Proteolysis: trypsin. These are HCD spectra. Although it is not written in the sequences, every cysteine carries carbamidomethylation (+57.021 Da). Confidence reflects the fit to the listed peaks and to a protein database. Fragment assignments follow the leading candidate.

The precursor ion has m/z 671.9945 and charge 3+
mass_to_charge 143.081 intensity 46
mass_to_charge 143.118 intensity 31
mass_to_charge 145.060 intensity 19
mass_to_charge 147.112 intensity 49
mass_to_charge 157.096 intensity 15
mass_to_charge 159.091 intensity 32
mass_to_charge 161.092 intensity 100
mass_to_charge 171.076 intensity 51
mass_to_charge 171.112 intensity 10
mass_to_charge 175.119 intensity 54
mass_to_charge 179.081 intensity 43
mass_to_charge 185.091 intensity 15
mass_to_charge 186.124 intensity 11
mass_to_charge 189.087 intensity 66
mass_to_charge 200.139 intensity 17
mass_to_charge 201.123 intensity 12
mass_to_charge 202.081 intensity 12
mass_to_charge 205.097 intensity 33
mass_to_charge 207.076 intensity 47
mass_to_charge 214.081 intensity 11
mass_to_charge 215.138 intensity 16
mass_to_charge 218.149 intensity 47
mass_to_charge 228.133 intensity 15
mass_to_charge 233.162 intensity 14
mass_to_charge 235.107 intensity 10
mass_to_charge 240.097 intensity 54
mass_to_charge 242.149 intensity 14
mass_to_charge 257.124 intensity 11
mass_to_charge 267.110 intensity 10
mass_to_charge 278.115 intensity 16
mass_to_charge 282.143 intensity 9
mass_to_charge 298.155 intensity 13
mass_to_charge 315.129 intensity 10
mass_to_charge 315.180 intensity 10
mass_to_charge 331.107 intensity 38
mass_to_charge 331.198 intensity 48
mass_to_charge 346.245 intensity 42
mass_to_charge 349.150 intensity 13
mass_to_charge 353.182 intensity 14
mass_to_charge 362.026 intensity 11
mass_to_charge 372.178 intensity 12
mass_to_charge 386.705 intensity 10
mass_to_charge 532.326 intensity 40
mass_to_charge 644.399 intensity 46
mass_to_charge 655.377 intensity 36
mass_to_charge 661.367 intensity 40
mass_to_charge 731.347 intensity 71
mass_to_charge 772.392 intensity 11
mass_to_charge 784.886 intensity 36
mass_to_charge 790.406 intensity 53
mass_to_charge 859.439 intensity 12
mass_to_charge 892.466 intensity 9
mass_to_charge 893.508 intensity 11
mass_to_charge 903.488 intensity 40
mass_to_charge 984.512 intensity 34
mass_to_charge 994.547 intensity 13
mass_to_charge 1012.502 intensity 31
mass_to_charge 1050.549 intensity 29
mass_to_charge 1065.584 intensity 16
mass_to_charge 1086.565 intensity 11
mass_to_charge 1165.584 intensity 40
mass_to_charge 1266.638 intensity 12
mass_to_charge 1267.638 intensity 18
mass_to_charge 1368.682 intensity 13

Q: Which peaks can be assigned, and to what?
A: a2 at 161.092; b2 at 189.087; y6 at 790.406; b2-H2O at 171.076; y1 at 147.112; y2 at 218.149; y3 at 346.245; y4 at 532.326; y7 at 903.488; y5 at 661.367; y9 at 1165.584; y14²⁺ at 784.886; W immonium at 159.091; int. GL-CO at 143.118; y8 at 1050.549; int. SG at 145.060; y10+i at 1267.638; y2-H2O at 200.139; int. GLG at 228.133; y10 at 1266.638; y2-NH3 at 201.123; int. GGS at 202.081; int. LEE at 372.178; y6-H2O at 772.392; int. WK at 315.180; b4-H2O at 315.129; y6-H2O²⁺ at 386.705; int. GL at 171.112

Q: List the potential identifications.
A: TSSGLGGSTTDFLEEWKAK, probability 99%

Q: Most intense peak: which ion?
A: The peak at m/z 161.092 is the ion a2, which here means the first 2 residues (TS), charge 1+, minus CO.

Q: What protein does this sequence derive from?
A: PRKC apoptosis WT1 regulator protein (PAWR, Q96IZ0), residues 8 to 26.